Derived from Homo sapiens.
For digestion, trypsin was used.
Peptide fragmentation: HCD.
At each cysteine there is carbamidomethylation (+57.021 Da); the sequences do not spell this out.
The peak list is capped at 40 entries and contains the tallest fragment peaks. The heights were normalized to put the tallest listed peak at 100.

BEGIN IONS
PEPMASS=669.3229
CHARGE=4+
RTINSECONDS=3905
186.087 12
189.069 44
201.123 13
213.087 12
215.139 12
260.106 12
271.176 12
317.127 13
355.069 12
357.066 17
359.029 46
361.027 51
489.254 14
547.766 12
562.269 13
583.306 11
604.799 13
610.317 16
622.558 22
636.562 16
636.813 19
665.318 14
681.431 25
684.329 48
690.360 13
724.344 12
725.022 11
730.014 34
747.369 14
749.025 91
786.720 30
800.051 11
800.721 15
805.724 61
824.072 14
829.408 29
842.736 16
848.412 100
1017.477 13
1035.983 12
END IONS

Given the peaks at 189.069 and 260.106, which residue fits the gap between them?
The distance between the peaks is 71.037, which fits the residue mass of alanine (A), 71.037.

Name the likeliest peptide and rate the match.
- MGAGLGHGMDRVGSEIERMGLVMDR 0.99

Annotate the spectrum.
186.087 internal-GAG | 189.069 b2 | 260.106 b3 | 317.127 b4 | 489.254 y8^2 | 583.306 y15^3 | 610.317 y10^2 | 636.562 y24^4 | 636.813 y24^4+i | 665.318 y17^3 | 684.329 y18^3 | 690.360 y6 | 730.014 y19^3 | 749.025 y20^3 | 786.720 y21^3 | 805.724 y22^3 | 829.408 y23^3 | 848.412 y24^3 | 1017.477 y18-NH3^2